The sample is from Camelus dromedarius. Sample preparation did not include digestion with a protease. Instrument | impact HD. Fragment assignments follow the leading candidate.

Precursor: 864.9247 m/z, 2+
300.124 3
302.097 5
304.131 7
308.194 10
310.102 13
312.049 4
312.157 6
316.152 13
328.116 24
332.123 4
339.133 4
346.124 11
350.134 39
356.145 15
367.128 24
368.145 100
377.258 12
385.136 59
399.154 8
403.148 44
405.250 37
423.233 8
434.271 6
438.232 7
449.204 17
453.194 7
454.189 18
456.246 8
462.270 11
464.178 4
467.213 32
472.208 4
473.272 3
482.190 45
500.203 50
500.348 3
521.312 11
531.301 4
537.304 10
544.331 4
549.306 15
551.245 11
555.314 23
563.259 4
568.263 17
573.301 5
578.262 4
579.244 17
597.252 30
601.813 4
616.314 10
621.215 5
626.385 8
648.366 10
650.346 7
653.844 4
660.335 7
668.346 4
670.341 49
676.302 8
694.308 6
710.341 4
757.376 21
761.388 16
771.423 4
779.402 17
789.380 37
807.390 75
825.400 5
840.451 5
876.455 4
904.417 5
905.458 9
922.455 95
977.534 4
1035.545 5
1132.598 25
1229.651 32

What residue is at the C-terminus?
Phenylalanine, written F.

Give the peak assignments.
{"y3": 368.145, "y4": 467.213, "y5": 568.263, "y7": 825.400, "y8": 922.455, "y9": 1035.545, "y10": 1132.598, "y11": 1229.651, "b3": 346.124, "b4": 403.148, "b5": 500.203, "b6": 597.252, "b7": 694.308, "b8": 807.390, "y3-18": 350.134, "y4-18": 449.204, "b3-18": 328.116, "b4-18": 385.136, "b5-18": 482.190, "b6-18": 579.244, "b7-18": 676.302, "b8-18": 789.380, "a5": 472.208, "internal TVD": 316.152, "internal PPPI": 405.250, "internal PKET": 456.246, "internal PKETV": 555.314, "internal PKETVD": 670.341}

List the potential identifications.
1. EESGPPPIPKETVDSF: 99%

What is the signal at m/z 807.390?
m/z 807.390, ion b8, the first 8 residues (EESGPPPI), charge 1+.

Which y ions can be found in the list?
y3, y4, y5, y7, y8, y9, y10 and y11.

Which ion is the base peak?
Identity of m/z 368.145: y3 - the last 3 residues (DSF), charge 1+.